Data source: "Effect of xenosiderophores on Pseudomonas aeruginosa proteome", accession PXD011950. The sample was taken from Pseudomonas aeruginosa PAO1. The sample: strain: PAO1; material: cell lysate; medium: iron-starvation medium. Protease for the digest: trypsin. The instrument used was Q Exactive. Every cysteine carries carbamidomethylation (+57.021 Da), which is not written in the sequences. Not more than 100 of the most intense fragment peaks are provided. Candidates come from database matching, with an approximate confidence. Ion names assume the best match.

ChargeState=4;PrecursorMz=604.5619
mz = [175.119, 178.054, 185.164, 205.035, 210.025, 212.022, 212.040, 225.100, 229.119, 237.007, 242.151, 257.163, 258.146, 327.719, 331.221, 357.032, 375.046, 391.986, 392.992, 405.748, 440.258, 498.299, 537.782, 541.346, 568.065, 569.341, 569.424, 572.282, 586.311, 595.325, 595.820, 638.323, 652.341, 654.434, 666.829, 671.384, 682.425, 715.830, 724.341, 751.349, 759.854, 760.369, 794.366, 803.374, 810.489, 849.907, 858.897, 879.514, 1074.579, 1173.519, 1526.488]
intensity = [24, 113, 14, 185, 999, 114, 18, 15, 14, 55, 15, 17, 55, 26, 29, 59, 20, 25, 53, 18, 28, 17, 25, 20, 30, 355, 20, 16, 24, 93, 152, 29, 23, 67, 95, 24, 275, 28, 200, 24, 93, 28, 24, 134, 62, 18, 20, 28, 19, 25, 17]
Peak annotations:
537.782: y10^2+
638.323: y12^2+
666.829: y13^2+
724.341: y14^2+
759.854: y15^2+
803.374: y16^2+
498.299: b4
569.341: b5
682.425: b6
810.489: b7
405.748: b7^2+
257.163: y2-18
258.146: y2-17
715.830: y14-17^2+
751.349: y15-17^2+
794.366: y16-18^2+
858.897: y17-17^2+
879.514: b8-18
440.258: b8-18^2+
541.346: a5
654.434: a6
Sequence: IRDLALQSAN(+0.98)GSNSDADRAALQK
Confidence: highly likely, 90%
Alternatives: none
Formula: C98H167N33O38; Protein: B-type flagellin (fliC, P72151); Location: 92-114; Organism: Pseudomonas aeruginosa; Order taken from the database: I1-L4, S12-N13, S14-K23